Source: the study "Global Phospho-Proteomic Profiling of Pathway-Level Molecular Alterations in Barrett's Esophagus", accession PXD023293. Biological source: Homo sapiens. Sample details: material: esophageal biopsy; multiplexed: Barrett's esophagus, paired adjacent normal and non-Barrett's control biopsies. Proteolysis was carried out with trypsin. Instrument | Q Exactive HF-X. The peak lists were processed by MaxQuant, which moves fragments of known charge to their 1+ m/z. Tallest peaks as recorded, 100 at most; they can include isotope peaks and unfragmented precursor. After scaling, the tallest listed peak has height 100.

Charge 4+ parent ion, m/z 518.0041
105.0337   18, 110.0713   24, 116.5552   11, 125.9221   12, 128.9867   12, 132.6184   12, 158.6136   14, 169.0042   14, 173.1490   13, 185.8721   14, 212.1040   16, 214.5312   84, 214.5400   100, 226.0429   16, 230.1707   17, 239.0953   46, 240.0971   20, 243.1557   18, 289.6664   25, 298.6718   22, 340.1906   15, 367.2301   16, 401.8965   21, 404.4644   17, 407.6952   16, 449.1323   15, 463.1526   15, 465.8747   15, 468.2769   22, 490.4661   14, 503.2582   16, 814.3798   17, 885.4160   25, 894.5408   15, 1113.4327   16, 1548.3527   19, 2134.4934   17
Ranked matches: {"[+229.1629]-HTQTSSGGQAASSHEQAR": 0.90}
Calculated mass: 2067.9885 Da; Intensity explained: 27%; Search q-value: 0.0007; Protein: Filaggrin (FLG, P20930); Organism: Homo sapiens; Order not shown by the fragments: T4-A10, S12-H14, E15-R18
Marked peaks: 110.0713 [immonium H]; 230.1707 [intact tag]; 289.6664 [b3-H2O++]; 298.6718 [b3++]; 340.1906 [b4-H2O++]; 367.2301 [b1]; 407.6952 [y7++]; 468.2769 [b2]; 503.2582 [y4]; 814.3798 [y7]; 885.4160 [y8]